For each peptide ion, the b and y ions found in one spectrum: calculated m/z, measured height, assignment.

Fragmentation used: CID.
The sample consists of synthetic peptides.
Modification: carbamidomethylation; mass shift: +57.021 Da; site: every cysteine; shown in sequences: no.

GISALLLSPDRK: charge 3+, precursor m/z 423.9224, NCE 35
550.327 (100) "y10++"
171.113 (6) "b2"
418.241 (4) "y3"
506.811 (4) "y9++"
471.293 (3) "y8++"
414.751 (3) "y7++"
258.145 (2) "b3"
258.150 (2) "y4++"
301.666 (2) "y5++"
515.294 (1) "y4"
562.327 (1) "b11++"
358.208 (1) "y6++"
555.350 (1) "b6"
602.326 (1) "y5"
303.214 (1) "y2"
329.182 (1) "b4"
668.434 (1) "b7"
442.266 (1) "b5"
152.111 (1) "y2++"
755.466 (1) "b8"
147.113 (1) "y1"
715.410 (1) "y6"
606.869 (1) "y11++"
828.494 (1) "y7"
209.624 (1) "y3++"
967.546 (1) "b10"
941.578 (1) "y8"

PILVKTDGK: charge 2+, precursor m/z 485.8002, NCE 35
760.456 (100) "y7"
767.466 (76) "b7"
204.134 (32) "y2"
647.372 (32) "y6"
211.144 (29) "b2"
548.304 (19) "y5"
324.190 (18) "y6++"
324.228 (18) "b3"
380.732 (11) "y7++"
437.274 (10) "y8++"
423.297 (10) "b4"
420.209 (10) "y4"
412.747 (6) "b8++"
873.540 (6) "y8"
824.488 (4) "b8"
551.392 (4) "b5"
319.161 (2) "y3"
652.439 (1) "b6"
147.113 (1) "y1"
384.237 (1) "b7++"
210.608 (1) "y4++"
276.199 (1) "b5++"

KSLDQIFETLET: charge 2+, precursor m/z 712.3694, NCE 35
652.840 (100) "b11++"
1175.631 (39) "b10"
685.388 (23) "b6"
961.499 (20) "b8"
1062.547 (17) "b9"
832.456 (16) "b7"
588.319 (15) "b10++"
739.351 (8) "y6"
531.777 (6) "b9++"
592.282 (6) "y5"
249.108 (5) "y2"
463.240 (4) "y4"
444.245 (4) "b4"
572.304 (4) "b5"
852.435 (2) "y7"
1304.673 (2) "b11"
362.192 (2) "y3"
980.494 (1) "y8"
1095.520 (1) "y9"
329.218 (1) "b3"
1208.604 (1) "y10"
343.198 (1) "b6++"
216.134 (1) "b2"
1295.637 (1) "y11"

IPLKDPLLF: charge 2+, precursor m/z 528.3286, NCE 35
471.787 (100) "y8++"
445.789 (78) "b8++"
890.571 (28) "b8"
777.487 (25) "b7"
166.086 (16) "y1"
845.513 (13) "y7"
279.170 (11) "y2"
389.247 (11) "b7++"
942.566 (6) "y8"
211.144 (5) "b2"
567.350 (4) "b5"
732.429 (4) "y6"
423.260 (3) "y7++"
489.307 (3) "y4"
604.334 (2) "y5"
324.228 (2) "b3"
452.323 (2) "b4"
664.403 (1) "b6"
366.718 (1) "y6++"
392.254 (1) "y3"
284.179 (1) "b5++"

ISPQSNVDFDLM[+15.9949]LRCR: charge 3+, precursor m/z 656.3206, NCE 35
883.919 (100) "y14++"
771.364 (15) "y12++"
927.435 (9) "y15++"
835.393 (5) "y13++"
563.778 (3) "y8++"
201.123 (3) "b2"
727.848 (3) "y11++"
432.731 (2) "y6++"
426.235 (1) "b4"
670.826 (1) "y10++"
1126.550 (1) "y8"
726.378 (1) "b7"
627.310 (1) "b6"
604.335 (1) "y4"
513.267 (1) "b5"
841.405 (1) "b8"
491.251 (1) "y3"
896.921 (1) "b15++"
298.176 (1) "b3"
864.454 (1) "y6"
1103.500 (1) "b10"

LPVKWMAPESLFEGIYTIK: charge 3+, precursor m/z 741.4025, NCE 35
970.524 (100) "y8"
694.413 (76) "y6"
823.456 (63) "y7"
626.842 (57) "b11++"
698.872 (54) "y12++"
826.464 (53) "b7"
764.897 (43) "b13++"
700.376 (41) "b12++"
931.482 (26) "b16++"
524.308 (26) "y4"
849.950 (26) "b15++"
1038.547 (18) "b18++"
755.427 (17) "b6"
570.299 (16) "b10++"
637.392 (13) "y5"
793.408 (12) "b14++"
982.005 (11) "b17++"
361.245 (10) "y3"
526.784 (10) "b9++"
1170.641 (9) "y10"
1083.609 (9) "y9"
956.997 (9) "y16++"
1052.560 (8) "b9"
485.766 (8) "y8++"
1252.676 (7) "b11"
1006.532 (7) "y17++"
542.308 (6) "y9++"
650.345 (6) "y11++"
1139.592 (6) "b10"
734.390 (5) "y13++"
1055.058 (4) "y18++"
799.910 (4) "y14++"
438.307 (4) "b4"
624.387 (4) "b5"
585.824 (3) "y10++"
892.950 (3) "y15++"
310.213 (3) "b3"
1299.683 (3) "y11"
923.517 (3) "b8"
260.197 (2) "y2"
462.262 (2) "b8++"
413.736 (2) "b7++"
1396.736 (2) "y12"
319.200 (1) "y5++"
378.217 (1) "b6++"
1399.744 (1) "b12"
211.144 (1) "b2"
1585.808 (1) "b14"
1528.787 (1) "b13"
1698.892 (1) "b15"
1467.773 (1) "y13"
347.710 (1) "y6++"

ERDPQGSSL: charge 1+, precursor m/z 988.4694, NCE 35
859.427 (100) "y8"
401.178 (80) "b3"
857.375 (28) "b8"
588.299 (27) "y6"
683.311 (9) "b6"
703.326 (8) "y7"
770.343 (8) "b7"
626.289 (7) "b5"
286.151 (6) "b2"
498.231 (2) "b4"
491.246 (1) "y5"
363.187 (1) "y4"